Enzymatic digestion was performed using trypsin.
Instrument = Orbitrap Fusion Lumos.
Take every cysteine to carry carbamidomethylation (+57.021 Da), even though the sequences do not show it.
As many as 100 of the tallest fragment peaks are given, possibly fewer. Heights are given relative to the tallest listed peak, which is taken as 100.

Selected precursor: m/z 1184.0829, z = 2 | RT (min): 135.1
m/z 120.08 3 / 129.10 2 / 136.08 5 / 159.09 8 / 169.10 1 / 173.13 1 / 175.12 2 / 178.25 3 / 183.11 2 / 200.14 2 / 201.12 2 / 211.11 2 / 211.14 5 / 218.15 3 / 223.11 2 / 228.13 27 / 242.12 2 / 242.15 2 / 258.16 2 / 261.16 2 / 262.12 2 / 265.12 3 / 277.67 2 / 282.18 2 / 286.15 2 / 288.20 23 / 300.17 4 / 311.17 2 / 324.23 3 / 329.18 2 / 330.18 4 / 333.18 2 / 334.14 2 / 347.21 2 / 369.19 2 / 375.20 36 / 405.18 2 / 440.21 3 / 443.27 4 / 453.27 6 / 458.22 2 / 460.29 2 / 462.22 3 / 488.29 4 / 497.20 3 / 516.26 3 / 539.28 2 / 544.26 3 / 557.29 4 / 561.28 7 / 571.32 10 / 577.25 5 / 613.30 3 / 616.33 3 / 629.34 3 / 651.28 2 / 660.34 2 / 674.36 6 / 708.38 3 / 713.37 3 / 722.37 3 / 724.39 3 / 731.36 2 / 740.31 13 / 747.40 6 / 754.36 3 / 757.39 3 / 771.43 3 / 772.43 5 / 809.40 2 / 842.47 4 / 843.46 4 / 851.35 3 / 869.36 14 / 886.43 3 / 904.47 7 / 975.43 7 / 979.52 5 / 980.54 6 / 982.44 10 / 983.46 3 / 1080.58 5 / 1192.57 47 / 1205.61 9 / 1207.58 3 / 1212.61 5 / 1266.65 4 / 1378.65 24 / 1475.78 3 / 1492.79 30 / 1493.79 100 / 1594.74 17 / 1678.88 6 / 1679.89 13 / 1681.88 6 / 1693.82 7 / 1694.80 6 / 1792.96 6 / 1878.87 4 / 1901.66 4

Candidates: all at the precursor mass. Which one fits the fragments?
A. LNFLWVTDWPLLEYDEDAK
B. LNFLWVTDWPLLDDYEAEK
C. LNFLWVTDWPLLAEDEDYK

LNFLWVTDWPLLEYDEDAK, option A. How many b and y ions does each candidate match? 15 for A, 10 for B and 10 for C.

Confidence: very high
Peak identities:
218.15,y2
333.18,y3
462.22,y4
577.25,y5
740.31,y6
869.36,y7
982.44,y8
1192.57,y10
1378.65,y11
1594.74,y13
1693.82,y14
228.13,b2
375.20,b3
488.29,b4
674.36,b5
129.10,y1-H2O
201.12,y2-NH3
851.35,y7-H2O
211.11,b2-NH3
200.14,a2
347.21,a3
460.29,a4
324.23,PLL internal
453.27,PLLE internal
561.28,NFLW internal
616.33,PLLEY internal
731.36,PLLEYD internal
120.08,immonium F
136.08,immonium Y
159.09,immonium W
Apparently also in the isolation window: ATSYYTLAESLGAVESLISVPALMTHASIPADIR [z=3] - y1 175.12, y2 288.20, y5 571.32, y7 771.43, y8 842.47, y10 1080.58, y14 1492.79